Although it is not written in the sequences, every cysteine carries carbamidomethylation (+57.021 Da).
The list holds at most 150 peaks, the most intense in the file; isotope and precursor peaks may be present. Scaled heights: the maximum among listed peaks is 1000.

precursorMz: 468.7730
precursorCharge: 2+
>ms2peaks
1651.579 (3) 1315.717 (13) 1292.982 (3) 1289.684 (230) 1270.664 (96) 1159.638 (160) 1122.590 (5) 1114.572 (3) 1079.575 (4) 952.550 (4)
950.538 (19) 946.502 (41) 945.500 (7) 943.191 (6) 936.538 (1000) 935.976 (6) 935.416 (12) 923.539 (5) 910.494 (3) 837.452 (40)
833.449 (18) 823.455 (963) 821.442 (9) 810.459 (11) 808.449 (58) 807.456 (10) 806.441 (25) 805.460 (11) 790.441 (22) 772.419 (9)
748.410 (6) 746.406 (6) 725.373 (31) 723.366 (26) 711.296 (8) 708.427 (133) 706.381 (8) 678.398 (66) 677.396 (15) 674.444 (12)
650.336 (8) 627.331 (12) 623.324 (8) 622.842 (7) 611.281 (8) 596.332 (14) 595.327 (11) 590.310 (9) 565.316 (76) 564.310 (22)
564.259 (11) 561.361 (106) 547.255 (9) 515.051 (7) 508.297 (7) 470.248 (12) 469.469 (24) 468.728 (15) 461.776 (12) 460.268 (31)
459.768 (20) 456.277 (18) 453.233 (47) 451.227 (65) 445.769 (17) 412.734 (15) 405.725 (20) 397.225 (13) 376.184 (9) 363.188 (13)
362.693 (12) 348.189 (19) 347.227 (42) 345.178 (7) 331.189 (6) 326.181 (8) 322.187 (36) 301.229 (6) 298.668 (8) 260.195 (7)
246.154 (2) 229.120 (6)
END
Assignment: LDFK[+86.0368]SLK, probability 90%
Formula: C44H73N9O13 | Neutral mass: 935.531 Da
Peak labels:
936.538 precursor+
823.455 y6+
708.427 y5+
561.361 y4+
347.227 y3+
460.268 precursor-NH3++
806.441 y6-NH3+
790.441 b6+
459.768 precursor-H2O++
348.189 a3+
805.460 y6-H2O+
376.184 b3+
772.419 b6-H2O+
590.310 b4+
260.195 y2+
229.120 b2+

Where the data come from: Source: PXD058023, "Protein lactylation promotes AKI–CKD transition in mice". The sample was taken from Mus musculus. Conditions of this sample: material: kidney. Digestion of the proteins employed trypsin. Measured on timsTOF Pro. The software merged each recognised isotope cluster into one peak at charge 1.